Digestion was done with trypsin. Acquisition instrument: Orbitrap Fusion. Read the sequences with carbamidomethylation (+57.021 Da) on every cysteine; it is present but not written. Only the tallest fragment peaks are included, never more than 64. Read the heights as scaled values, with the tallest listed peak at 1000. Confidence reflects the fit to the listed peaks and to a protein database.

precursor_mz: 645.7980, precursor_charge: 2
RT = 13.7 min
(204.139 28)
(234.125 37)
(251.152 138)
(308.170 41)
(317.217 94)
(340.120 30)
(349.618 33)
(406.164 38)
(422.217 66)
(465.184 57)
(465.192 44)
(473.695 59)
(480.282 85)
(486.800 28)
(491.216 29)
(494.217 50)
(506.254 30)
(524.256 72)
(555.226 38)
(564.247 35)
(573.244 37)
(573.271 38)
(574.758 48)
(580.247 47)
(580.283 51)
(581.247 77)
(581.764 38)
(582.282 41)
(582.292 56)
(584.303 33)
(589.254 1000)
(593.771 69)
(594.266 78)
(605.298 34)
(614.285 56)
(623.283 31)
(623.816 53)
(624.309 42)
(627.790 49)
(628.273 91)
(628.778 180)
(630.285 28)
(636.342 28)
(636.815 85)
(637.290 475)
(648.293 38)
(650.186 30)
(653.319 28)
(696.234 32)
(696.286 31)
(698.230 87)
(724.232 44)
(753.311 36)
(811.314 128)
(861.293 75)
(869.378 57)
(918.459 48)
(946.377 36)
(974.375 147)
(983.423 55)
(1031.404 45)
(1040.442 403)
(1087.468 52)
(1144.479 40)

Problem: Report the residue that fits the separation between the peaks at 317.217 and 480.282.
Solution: For a gap of 163.065, the match is tyrosine (Y), with residue mass 163.063.

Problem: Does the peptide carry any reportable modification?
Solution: Negative.

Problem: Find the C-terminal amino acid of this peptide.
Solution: Lysine, written K.

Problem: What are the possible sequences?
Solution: IHGNCNDYLGK - firm, 99%

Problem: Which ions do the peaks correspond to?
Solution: b2 (251.15); b3 (308.17); y3 (317.22); b7++ (406.16); b4 (422.22); y4 (480.28); y10-H2O++ (580.25); y10++ (589.25); precursor-NH3++ (637.29); b6 (696.29); b7 (811.31); y7 (869.38); a8 (946.38); b8 (974.38); y8 (983.42); y9 (1040.44); b9 (1087.47); b10 (1144.48)

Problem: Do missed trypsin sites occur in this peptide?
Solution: Count: 0.

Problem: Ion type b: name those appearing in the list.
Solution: b2, b3, b4, b6, b7, b8, b9 and b10.

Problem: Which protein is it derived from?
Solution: Glutamate synthase [NADPH] large chain (NU08_2382, A0A444VXR8, Flavobacterium anhuiense), residues 1355 to 1365 (shared; other genes: 2).

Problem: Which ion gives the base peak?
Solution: For m/z 589.254, the assignment is y10++: the last 10 residues (HGNCNDYLGK), charge 2+.